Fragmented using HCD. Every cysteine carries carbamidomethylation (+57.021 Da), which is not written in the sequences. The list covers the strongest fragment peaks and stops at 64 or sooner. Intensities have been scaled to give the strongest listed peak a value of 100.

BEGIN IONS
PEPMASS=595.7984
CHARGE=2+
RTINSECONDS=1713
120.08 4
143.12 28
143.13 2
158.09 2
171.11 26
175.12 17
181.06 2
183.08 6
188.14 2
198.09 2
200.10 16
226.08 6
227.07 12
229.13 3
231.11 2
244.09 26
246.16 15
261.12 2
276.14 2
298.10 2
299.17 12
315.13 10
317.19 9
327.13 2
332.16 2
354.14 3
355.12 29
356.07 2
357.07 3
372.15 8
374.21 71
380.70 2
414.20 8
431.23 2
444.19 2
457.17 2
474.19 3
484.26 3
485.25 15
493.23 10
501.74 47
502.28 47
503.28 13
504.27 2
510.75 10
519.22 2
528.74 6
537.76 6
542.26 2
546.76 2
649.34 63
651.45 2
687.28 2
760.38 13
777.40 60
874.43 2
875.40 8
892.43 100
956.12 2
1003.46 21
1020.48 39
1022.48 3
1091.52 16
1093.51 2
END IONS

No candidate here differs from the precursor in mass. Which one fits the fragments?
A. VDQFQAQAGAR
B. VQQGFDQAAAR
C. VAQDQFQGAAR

C, VAQDQFQGAAR.

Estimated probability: 0.99
Ions assigned:
120.08: imm(F)
143.12: a2
158.09: y1-NH3
171.11: b2
175.12: y1
200.10: internal-AQ
229.13: y2-NH3
244.09: internal-QD
246.16: y2
276.14: internal-QF
299.17: b3
315.13: internal-AQD
317.19: y3
372.15: internal-QDQ
374.21: y4
414.20: b4
485.25: y5-NH3
501.74: y9-H2O²⁺
510.75: y9²⁺
519.22: internal-QDQF
649.34: y6
760.38: y7-NH3
777.40: y7
875.40: y8-NH3
892.43: y8
1003.46: y9-NH3
1020.48: y9
1091.52: y10